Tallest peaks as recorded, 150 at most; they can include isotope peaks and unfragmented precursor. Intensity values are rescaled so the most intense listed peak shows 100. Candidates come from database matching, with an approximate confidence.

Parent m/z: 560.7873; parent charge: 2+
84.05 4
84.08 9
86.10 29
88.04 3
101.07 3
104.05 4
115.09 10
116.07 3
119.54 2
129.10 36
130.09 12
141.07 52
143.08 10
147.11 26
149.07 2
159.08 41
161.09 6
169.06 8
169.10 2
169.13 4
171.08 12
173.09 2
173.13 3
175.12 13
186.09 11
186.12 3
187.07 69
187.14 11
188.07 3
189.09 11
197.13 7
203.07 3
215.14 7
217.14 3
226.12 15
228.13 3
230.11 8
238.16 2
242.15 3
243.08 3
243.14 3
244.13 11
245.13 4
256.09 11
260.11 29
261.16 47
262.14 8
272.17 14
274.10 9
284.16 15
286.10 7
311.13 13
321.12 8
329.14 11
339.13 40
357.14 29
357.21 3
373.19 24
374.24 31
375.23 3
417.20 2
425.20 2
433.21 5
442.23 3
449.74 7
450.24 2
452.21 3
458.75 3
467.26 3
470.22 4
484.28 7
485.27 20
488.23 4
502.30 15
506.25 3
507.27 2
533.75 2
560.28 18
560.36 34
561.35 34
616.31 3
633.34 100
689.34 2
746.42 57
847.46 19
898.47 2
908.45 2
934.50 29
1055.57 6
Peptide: AN[Deamidated]STIMQLNK (prob. 99%)
Modifications: deamidation on N2; Error: +0.6 ppm; Intensity explained: 66%; Cleavages seen: 8 of 9; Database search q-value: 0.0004; Taxon: Sordaria macrospora; Residues the ladder does not order: A1-N2
Marked peaks: 84.05 [imm Q-17], 84.08 [imm K-17], 86.10 [imm L/I], 101.07 [imm Q], 104.05 [imm M], 129.10 [y(1)-18], 130.09 [y(1)-17], 147.11 [y(1)], 159.08 [a(2)], 161.09 [ST-28 internal], 169.06 [b(2)-18], 171.08 [ST-18 internal], 187.07 [b(2)], 187.14 [TI-28 internal], 188.07 [b(2) M+1], 189.09 [ST internal], 197.13 [TI-18 internal], 203.07 [N[Deamidated]S internal], 215.14 [TI internal], 217.14 [IM-28 internal], 228.13 [LN internal], 242.15 [QL internal], 243.14 [y(2)-18], 244.13 [y(2)-17], 245.13 [IM internal], 256.09 [b(3)-18], 260.11 [MQ internal], 261.16 [y(2)], 274.10 [b(3)], 357.14 [b(4)-18], 357.21 [y(3)-17], 373.19 [IMQ internal], 374.24 [y(3)], 417.20 [N[Deamidated]STI internal], 433.21 [STIM internal], 458.75 [y(8)-18^2], 470.22 [b(5)-18], 485.27 [y(4)-17], 488.23 [b(5)], 502.30 [y(4)], 616.31 [y(5)-17], 633.34 [y(5)], 746.42 [y(6)], 847.46 [y(7)], 934.50 [y(8)]

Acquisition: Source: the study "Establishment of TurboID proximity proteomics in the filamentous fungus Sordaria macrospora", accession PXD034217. The sample was obtained from Sordaria macrospora. Enzyme: trypsin. Instrument used: Q Exactive HF. Multiply charged fragments may be listed at their singly charged m/z, since the data were charge-deconvoluted.